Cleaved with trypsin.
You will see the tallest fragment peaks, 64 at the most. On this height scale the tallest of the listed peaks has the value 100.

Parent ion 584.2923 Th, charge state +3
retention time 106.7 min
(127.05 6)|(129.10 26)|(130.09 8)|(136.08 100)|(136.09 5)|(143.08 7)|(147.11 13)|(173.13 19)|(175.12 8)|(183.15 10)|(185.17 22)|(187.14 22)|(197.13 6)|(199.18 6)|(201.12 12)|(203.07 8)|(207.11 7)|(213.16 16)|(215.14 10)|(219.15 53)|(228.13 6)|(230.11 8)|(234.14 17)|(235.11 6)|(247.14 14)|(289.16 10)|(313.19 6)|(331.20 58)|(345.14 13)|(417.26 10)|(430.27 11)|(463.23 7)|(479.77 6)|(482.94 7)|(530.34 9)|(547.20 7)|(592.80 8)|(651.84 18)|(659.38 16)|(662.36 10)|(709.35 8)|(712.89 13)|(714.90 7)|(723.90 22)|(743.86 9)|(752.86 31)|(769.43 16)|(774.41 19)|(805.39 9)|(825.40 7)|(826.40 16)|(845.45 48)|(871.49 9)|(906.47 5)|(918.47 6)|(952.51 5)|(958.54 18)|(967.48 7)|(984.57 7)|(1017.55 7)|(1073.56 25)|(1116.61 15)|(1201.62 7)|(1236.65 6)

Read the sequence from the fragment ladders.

Precursor neutral mass is 1749.855 Da (m/z 584.2923, charge state 3+).

y ions in order from the C-terminus, measured from water plus a proton (19.018):
y1 175.12: +156.10 = R
y2 289.16: +114.04 = N
y3 417.26: +128.10 = K
y4 530.34: +113.08 = L/I
y5 659.38: +129.04 = E
y6 774.41: +115.03 = D
y7 845.45: +71.04 = A
y8 958.54: +113.09 = L/I
y9 1073.56: +115.02 = D
y10 1201.62: +128.06 = Q
Gap between the last y ion and the whole peptide (MH+): 549.24 = unidentified residues

Sequence with mass gaps: <gap 549.24>QDLADELKNR. Read L as L or I.

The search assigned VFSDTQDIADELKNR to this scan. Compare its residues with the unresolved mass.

VFSDT accounts for the 549.24 gap (calc. 549.243).
Calculated mass 1749.853 Da; observed 1749.855 Da.

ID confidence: confident, 99%
Ions assigned:
m/z 175.12: y1
m/z 289.16: y2
m/z 417.26: y3
m/z 530.34: y4
m/z 659.38: y5
m/z 774.41: y6
m/z 845.45: y7
m/z 958.54: y8
m/z 479.77: y8(2+)
m/z 1073.56: y9
m/z 1201.62: y10
m/z 651.84: y11(2+)
m/z 709.35: y12(2+)
m/z 752.86: y13(2+)
m/z 826.40: y14(2+)
m/z 247.14: b2
m/z 592.80: y10-17(2+)
m/z 743.86: y13-18(2+)
m/z 219.15: a2
m/z 345.14: internal DTQ